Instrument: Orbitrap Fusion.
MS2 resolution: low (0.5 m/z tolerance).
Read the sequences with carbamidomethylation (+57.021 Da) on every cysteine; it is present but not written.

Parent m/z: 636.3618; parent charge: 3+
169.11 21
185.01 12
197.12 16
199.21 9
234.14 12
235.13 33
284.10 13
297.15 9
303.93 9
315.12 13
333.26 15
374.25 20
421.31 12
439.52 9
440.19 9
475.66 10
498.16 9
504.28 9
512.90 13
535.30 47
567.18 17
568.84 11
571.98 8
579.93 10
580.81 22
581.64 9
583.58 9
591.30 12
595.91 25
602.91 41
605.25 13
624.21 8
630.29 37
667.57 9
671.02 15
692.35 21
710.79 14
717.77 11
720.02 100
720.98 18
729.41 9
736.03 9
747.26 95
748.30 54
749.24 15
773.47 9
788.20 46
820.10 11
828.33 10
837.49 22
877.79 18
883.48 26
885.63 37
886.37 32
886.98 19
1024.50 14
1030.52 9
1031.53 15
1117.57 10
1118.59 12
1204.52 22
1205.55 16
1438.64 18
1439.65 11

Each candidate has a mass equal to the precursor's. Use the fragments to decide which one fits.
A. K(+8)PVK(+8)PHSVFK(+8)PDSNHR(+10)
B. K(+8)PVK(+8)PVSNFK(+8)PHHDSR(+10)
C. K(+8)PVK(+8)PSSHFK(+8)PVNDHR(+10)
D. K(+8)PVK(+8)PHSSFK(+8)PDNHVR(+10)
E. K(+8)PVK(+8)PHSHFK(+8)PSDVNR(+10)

D, sequence K(+8)PVK(+8)PHSSFK(+8)PDNHVR(+10). Per candidate, the matched b and y ions number 15 for A, 13 for B, 21 for C, 25 for D and 16 for E.

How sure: 0.99
Annotated peaks:
m/z 185.01: y1
m/z 234.14: b2
m/z 235.13: b4^2+
m/z 284.10: y2
m/z 315.12: b3-18
m/z 333.26: b3
m/z 374.25: y6^2+
m/z 421.31: y3
m/z 439.52: b8^2+
m/z 512.90: b9^2+
m/z 535.30: y4
m/z 571.98: b10-18^2+
m/z 580.81: b10^2+
m/z 591.30: y15^3+
m/z 602.91: y10^2+
m/z 630.29: prec-18^3+
m/z 720.02: y12^2+
m/z 729.41: y6-18
m/z 747.26: y6
m/z 748.30: y6 isotope
m/z 773.47: b7-17
m/z 788.20: y13^2+
m/z 837.49: y14^2+
m/z 883.48: y7
m/z 885.63: y15^2+
m/z 1024.50: b9
m/z 1030.52: y8
m/z 1117.57: y9
m/z 1204.52: y10
m/z 1205.55: y10 isotope
m/z 1438.64: y12
m/z 1439.65: y12 isotope